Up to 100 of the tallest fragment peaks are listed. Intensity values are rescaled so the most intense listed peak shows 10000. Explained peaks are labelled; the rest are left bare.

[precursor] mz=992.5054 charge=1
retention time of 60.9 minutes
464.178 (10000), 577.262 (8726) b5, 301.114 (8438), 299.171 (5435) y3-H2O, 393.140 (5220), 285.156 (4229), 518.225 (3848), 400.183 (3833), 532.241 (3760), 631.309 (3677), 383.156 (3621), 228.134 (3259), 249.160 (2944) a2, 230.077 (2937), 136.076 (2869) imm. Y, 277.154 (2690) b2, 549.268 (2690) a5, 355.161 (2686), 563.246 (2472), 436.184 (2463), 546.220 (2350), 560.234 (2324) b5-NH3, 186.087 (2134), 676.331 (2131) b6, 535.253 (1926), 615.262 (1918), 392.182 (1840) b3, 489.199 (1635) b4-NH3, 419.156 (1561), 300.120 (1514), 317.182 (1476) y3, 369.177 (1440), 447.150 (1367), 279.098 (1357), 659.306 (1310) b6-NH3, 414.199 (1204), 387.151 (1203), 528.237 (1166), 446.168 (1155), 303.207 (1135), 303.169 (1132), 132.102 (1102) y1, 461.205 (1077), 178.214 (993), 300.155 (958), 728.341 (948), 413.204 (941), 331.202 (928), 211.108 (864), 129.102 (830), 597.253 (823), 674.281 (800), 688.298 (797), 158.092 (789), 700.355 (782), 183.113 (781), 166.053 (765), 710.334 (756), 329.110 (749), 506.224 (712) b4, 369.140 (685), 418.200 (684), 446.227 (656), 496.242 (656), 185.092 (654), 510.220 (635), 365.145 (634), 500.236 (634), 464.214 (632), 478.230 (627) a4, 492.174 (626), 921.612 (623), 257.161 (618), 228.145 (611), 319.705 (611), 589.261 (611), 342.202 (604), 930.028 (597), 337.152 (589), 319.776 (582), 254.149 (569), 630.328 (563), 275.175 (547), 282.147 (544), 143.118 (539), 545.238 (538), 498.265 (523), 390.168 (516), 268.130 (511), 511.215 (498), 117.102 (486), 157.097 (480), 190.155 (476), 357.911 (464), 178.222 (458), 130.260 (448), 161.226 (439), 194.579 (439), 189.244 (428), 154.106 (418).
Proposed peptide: IYDNAVQGL (0.98)
PTMs: none; Theoretical neutral mass: 991.4975 Da; Intensity explained: 24%; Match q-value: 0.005; Protein: Leucine-rich repeat-containing protein 59 (LRRC59, Q96AG4); Position in protein: 283-291; Taxon: Homo sapiens; Order not fixed by the main ion series: I1-Y2, Q7-G8
Probably mixed in: SPSDLDLVM[Oxidation], 1+, precursor 992.46. Ions: 166.053 [y1], 185.092 [b2], 387.151 [b4], 500.236 [b5], 615.262 [b6], 728.341 [b7]

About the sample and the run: Sample source (organism): Homo sapiens. The sample: extract: HLA-I bound peptides (immunoprecipitation). Enzyme: none (no digestion step). Fragmentation: HCD; instrument: Orbitrap Fusion Lumos.